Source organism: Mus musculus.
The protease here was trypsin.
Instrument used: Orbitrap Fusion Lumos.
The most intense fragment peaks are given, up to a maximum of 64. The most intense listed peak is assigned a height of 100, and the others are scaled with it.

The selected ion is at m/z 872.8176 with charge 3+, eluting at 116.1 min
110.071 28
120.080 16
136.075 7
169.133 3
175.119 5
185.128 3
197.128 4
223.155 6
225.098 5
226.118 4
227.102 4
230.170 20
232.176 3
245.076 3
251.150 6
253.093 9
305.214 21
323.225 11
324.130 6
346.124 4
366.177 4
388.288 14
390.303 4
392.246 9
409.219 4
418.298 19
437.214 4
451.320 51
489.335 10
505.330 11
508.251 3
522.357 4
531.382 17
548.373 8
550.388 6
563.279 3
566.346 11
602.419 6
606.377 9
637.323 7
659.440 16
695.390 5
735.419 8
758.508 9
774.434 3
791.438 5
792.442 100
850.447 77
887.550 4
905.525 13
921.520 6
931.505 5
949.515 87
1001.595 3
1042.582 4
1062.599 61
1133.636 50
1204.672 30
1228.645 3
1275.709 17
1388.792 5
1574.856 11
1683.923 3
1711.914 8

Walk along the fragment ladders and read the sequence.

The precursor m/z of 872.8176 at charge 3+ translates to a neutral mass of 2615.431 Da.

y ions, from the C-terminus, starting at water plus a proton (19.018):
y1 451.320: +432.302 = K(+304.21)
y2 566.346: +115.026 = D
y3 695.390: +129.044 = E
y4 792.442: +97.052 = P
y5 905.525: +113.083 = L/I
y6 1042.582: +137.057 = H
y(n) 1228.645: +186.063 = a gap, perhaps W, or A + D, or E + G
From the end of the y ladder to the whole peptide (MH+): 1387.79 = an open gap

From a start of one proton (1.007), the b ions read from the N-terminal end:
b1 392.246: +391.239 = S with the terminal +304.21
b2 505.330: +113.084 = L/I
b3 606.377: +101.047 = T
b4 735.419: +129.042 = E
b5 850.447: +115.028 = D
b6 949.515: +99.068 = V
b7 1062.599: +113.084 = L/I
b8 1133.636: +71.037 = A
b9 1204.672: +71.036 = A
b10 1275.709: +71.037 = A
b11 1388.792: +113.083 = L/I
b(n) 1574.856: +186.064 = a gap, perhaps W, or A + D, or E + G
b(n) 1711.914: +137.058 = H

These singly charged ions give only part of the sequence: [TMTpro]-SLTEDVLAAAL[186.064]HLPEDK[TMTpro]. Mass does not tell L from I, so L stands for either.

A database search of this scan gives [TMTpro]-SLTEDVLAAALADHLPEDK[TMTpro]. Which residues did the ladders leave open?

AD accounts for the 186.064 gap (calc. 186.064).
Peptide mass: 2615.430 Da (calculated).

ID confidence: high
Peak identities: 110.071 = immonium H; 185.128 = int. LA; 223.155 = int. HL-CO; 225.098 = int. DH-CO; 227.102 = int. PE; 245.076 = int. ED; 251.150 = int. HL; 253.093 = int. DH; 305.214 = whole tag; 324.130 = int. ADH; 346.124 = int. TED; 366.177 = int. DHL; 392.246 = b1; 437.214 = int. LADH; 451.320 = y1; 505.330 = b2; 566.346 = y2; 606.377 = b3; 695.390 = y3; 735.419 = b4; 774.434 = y4-H2O; 792.442 = y4; 850.447 = b5; 905.525 = y5; 921.520 = a6; 931.505 = b6-H2O; 949.515 = b6; 1042.582 = y6; 1062.599 = b7; 1133.636 = b8; 1204.672 = b9; 1228.645 = y8; 1275.709 = b10; 1388.792 = b11; 1574.856 = b13; 1683.923 = a14; 1711.914 = b14